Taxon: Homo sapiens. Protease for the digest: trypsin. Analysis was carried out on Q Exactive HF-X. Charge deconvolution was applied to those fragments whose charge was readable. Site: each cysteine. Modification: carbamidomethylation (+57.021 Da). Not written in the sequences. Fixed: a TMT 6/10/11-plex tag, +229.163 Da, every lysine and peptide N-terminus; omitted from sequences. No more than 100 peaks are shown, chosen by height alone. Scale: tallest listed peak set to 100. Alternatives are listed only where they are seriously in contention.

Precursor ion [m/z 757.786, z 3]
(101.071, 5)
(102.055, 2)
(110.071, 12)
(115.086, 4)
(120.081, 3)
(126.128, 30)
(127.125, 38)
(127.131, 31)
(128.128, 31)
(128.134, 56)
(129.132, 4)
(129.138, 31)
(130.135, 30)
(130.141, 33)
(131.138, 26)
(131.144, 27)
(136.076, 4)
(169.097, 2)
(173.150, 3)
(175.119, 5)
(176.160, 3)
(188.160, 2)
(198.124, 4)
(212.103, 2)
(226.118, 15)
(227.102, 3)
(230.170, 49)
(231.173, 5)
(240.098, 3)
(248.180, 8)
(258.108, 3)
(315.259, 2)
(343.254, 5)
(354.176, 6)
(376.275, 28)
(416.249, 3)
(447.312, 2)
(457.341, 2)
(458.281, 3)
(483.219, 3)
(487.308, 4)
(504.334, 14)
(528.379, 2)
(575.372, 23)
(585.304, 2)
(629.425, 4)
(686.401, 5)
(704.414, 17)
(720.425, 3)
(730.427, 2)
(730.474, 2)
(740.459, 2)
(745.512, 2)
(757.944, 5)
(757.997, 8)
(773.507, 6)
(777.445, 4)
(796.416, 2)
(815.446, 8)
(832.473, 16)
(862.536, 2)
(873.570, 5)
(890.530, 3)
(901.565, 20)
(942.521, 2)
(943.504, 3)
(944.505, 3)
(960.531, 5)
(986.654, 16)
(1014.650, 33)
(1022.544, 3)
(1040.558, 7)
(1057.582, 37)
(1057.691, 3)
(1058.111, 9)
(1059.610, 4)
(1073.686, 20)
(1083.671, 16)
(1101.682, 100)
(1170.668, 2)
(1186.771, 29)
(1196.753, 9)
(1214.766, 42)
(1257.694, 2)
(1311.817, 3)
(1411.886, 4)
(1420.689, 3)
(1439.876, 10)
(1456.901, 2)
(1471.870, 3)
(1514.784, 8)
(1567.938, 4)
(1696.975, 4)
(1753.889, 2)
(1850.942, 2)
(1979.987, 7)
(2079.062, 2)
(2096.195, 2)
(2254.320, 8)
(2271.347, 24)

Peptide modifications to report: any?
No modifications to list.

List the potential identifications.
1. WKQLSLPQQEAQK (99%)

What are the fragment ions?
- b5, 1101.682
- reporter ion, 128.134
- whole tag, 230.170
- b6, 1214.766
- reporter ion, 127.125
- y7, 1057.582
- reporter ion, 130.141
- b4, 1014.650
- reporter ion, 128.128
- reporter ion, 127.131
- reporter ion, 129.138
- reporter ion, 126.128
- reporter ion, 130.135
- a6, 1186.771
- y1, 376.275
- reporter ion, 131.144
- reporter ion, 131.138
- precursor, 2271.347
- y3, 575.372
- a5, 1073.686
- b3, 901.565
- y4, 704.414
- b5-H2O, 1083.671
- a4, 986.654
- y5, 832.473
- int(PQ), 226.118
- y2, 504.334
- b8, 1439.876
- b6-H2O, 1196.753
- y5-NH3, 815.446
- y7-NH3, 1040.558
- int(PQQ), 354.176
- b2, 773.507
- y6, 960.531
- a3, 873.570
- whole tag isotope, 231.173
- y4-H2O, 686.401
- Imm-Q, 101.071
- b9, 1567.938
- b10, 1696.975
- int(PQ-CO), 198.124
- y2-NH3, 487.308
- a8, 1411.886
- reporter ion, 129.132
- b7, 1311.817
- int(QE-H2O), 240.098
- y6-NH3 isotope, 944.505
- b1, 416.249
- y6-NH3, 943.504
- int(PQQE), 483.219
- int(QE), 258.108
- a2, 745.512
- y8, 1170.668
- y6-H2O, 942.521
- Imm-E, 102.055
- y9, 1257.694